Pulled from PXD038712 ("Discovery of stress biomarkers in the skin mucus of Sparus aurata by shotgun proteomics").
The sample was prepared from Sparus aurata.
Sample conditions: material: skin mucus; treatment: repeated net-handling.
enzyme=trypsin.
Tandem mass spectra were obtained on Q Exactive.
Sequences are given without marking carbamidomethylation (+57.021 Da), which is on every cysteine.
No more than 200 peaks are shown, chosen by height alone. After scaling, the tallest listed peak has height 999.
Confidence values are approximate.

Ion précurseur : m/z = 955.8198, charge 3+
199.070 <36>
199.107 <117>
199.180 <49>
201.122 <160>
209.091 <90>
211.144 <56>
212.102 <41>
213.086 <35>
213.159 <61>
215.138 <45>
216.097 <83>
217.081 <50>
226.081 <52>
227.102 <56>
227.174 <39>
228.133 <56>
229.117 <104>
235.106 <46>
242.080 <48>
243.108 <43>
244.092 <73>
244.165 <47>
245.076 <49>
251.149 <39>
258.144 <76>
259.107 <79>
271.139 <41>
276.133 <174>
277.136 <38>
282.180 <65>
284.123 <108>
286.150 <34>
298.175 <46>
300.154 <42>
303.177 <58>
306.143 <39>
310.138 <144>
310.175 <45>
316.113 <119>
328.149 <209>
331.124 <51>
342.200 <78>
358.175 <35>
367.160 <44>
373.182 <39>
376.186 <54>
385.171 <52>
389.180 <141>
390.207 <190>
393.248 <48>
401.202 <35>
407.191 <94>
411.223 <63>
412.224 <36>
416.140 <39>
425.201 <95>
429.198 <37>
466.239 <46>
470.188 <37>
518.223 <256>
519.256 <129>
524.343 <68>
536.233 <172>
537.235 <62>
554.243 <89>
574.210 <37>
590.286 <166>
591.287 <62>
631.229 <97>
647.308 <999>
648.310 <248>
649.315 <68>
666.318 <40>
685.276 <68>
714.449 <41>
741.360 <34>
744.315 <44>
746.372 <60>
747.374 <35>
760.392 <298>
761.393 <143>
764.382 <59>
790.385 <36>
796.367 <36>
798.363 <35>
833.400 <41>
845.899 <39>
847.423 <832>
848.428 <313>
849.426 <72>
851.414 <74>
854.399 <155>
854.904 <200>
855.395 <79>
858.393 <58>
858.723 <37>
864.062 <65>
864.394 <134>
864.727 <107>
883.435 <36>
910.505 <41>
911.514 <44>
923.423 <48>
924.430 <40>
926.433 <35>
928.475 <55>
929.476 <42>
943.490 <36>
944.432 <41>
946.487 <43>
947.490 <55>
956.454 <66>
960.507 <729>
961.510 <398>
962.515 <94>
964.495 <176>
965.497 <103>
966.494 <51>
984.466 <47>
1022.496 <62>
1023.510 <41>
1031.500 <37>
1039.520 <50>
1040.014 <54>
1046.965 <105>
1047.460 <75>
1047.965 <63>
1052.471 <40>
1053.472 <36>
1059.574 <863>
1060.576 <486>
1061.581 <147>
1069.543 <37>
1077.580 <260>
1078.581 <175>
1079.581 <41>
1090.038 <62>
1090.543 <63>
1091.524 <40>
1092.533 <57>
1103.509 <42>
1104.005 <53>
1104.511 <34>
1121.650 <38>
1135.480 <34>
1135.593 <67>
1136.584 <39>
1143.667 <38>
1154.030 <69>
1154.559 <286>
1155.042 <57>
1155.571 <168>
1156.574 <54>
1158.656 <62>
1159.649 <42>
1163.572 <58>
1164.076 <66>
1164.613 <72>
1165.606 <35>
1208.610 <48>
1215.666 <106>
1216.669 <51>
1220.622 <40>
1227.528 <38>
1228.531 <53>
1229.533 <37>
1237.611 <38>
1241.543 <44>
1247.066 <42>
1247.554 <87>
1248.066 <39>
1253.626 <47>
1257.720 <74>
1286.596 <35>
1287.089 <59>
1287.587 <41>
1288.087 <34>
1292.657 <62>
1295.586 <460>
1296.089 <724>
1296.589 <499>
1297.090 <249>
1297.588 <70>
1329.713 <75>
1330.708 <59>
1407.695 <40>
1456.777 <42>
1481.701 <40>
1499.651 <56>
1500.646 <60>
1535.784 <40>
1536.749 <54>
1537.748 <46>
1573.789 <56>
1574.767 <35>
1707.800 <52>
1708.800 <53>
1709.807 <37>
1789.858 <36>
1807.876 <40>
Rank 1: EPPTEPLSLLSQDENGVVLSLGAESQR - almost certain, 98%
Theoretical neutral mass: 2864.4403 Da; Mass error: -1.0 ppm; Matched intensity: 54%; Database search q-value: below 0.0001; Taxon: Sparus aurata; Observed mass: 2864.438 Da; Order taken from the database: E1-P2, P3-T4, P6-L7, Q26-R27
Explained peaks:
* 647.31 = y6
* 1059.57 = y10
* 847.42 = y8
* 960.51 = y9
* 1060.58 = y10 isotope
* 961.51 = y9 isotope
* 848.43 = y8 isotope
* 760.39 = y7
* 1077.58 = b10
* 648.31 = y6 isotope
* 328.15 = internal PTE
* 390.21 = y3
* 964.50 = b9
* 1078.58 = b10 isotope
* 536.23 = b5-H2O
* 590.29 = y5
* 201.12 = internal LS
* 1061.58 = y10 2nd isotope
* 310.14 = internal PTE-H2O
* 761.39 = y7 isotope
* 519.26 = y4
* 199.11 = a2
* 1215.67 = y12
* 965.50 = b9 isotope
* 425.20 = b4
* 962.52 = y9 2nd isotope
* 407.19 = b4-H2O
* 209.09 = b2-H2O
* 554.24 = b5
* 216.10 = internal SQ
* 258.14 = internal SLG
* 1329.71 = y13
* 851.41 = b8
* 244.09 = internal QD
* 1164.61 = b11
* 849.43 = y8 2nd isotope
* 524.34 = internal PLSLL
* 649.32 = y6 2nd isotope
* 1292.66 = b12
* 537.24 = b5-H2O isotope
* 591.29 = y5 isotope
* 1158.66 = y11
* 213.16 = internal VL
* 746.37 = b7-H2O
* 1330.71 = y13 isotope
* 764.38 = b7
* 303.18 = y2
* 211.14 = internal PL
* 227.10 = b2
* 1573.79 = y15
* 1536.75 = b14
* 1708.80 = b16 isotope
* 1707.80 = b16
* 331.12 = internal SQD
* 966.49 = b9 2nd isotope
* 1216.67 = y12 isotope
* 217.08 = internal ES
* 245.08 = internal DE
* 199.18 = internal LL-CO
* 1537.75 = b14 isotope
* 298.18 = internal PLS
* 946.49 = b9-H2O
* 1159.65 = y11 isotope
* 1079.58 = b10 2nd isotope
* 271.14 = internal NGV
* 833.40 = b8-H2O
* 1407.70 = b13
* 416.14 = internal DENG
* 227.17 = internal LL
* 306.14 = b3-H2O
* 373.18 = y3-NH3
* 1709.81 = b16 2nd isotope
* 1789.86 = b17-NH3
* 199.07 = internal ES-H2O
* 943.49 = y9-NH3
* 1165.61 = b11 isotope
* 747.37 = b7-H2O isotope
* 286.15 = y2-NH3